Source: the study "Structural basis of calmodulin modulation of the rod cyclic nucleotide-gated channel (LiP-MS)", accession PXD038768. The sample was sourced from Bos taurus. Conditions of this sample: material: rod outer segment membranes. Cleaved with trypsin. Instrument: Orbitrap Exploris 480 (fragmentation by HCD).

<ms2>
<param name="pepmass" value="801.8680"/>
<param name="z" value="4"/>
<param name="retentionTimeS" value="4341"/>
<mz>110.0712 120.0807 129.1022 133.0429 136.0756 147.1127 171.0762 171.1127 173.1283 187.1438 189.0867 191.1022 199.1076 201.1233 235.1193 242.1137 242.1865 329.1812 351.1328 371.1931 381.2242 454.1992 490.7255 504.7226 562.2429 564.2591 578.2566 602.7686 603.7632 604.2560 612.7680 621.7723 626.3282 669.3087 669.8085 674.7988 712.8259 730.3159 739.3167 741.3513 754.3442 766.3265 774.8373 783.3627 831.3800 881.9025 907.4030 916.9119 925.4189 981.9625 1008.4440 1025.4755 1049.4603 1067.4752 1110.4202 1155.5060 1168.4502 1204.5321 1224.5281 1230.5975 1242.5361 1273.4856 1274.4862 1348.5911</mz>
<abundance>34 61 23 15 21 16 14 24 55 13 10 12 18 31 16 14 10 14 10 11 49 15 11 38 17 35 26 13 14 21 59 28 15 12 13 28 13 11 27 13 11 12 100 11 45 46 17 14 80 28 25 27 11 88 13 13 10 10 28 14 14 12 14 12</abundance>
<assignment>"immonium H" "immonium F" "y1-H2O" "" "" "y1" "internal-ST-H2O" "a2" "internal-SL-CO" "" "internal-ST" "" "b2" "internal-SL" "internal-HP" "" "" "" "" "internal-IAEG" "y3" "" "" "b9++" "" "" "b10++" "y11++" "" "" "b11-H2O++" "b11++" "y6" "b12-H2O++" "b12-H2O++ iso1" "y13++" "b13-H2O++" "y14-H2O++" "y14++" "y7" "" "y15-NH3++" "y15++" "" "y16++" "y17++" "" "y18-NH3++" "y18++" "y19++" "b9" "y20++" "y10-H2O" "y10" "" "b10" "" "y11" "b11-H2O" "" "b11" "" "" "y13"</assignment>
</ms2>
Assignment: TPSELHNDNFSLSTIAEGSHPNDDSSAPHK, 99%
PTMs: none | Formula: C134H202N40O52 | Theoretical neutral mass: 3203.4392 Da | Error: +1.2 ppm | Share of listed intensity explained: 79% | Bonds covered: 16 of 29 | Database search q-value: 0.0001 | Protein match: Chondroitin sulfate proteoglycan 5 (CSPG5, Q0VCM1) | Measured neutral mass: 3203.443 Da